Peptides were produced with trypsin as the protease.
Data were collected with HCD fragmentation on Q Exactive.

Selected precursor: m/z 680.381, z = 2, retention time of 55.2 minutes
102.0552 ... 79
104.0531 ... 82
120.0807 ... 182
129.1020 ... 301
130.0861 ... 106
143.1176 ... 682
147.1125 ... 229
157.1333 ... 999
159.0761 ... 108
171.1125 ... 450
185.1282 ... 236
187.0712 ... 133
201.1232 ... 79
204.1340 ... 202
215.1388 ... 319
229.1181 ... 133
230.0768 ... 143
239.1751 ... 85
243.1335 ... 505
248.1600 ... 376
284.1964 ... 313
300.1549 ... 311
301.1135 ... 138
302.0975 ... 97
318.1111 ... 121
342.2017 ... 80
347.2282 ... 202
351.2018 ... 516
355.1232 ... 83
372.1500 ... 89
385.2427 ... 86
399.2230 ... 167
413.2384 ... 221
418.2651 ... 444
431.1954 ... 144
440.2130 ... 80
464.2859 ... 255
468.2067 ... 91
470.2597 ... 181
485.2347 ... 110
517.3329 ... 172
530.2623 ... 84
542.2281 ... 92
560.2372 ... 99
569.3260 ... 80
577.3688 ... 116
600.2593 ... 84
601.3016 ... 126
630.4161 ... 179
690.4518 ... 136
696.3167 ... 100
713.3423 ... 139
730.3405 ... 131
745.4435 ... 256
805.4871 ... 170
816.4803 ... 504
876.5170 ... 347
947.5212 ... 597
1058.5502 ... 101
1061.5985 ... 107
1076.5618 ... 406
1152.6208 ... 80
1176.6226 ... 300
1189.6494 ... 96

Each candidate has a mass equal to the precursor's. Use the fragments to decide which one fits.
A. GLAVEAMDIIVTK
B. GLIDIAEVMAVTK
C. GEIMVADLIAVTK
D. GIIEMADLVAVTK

Best fit: D
The b and y ions that match come to 6 for A, 9 for B, 9 for C and 15 for D.

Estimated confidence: high, 99%
Fragment matches:
102.06	imm. E
104.05	imm. M
129.10	y1-H2O
130.09	y1-NH3
143.12	a2
147.11	y1
159.08	int(AD-CO)
171.11	b2
187.07	int(AD)
201.12	int(VT)
215.14	int(IE-CO)
229.12	int(DL)
243.13	int(IE)
248.16	y2
284.20	b3
300.15	int(ADL)
318.11	int(MAD)
347.23	y3
385.24	a4
399.22	int(ADLV)
413.24	b4
418.27	y4
431.20	int(MADL)
517.33	y5
630.42	y6
730.34	b7
745.44	y7
816.48	y8
947.52	y9
1058.55	y10-H2O
1076.56	y10
1189.65	y11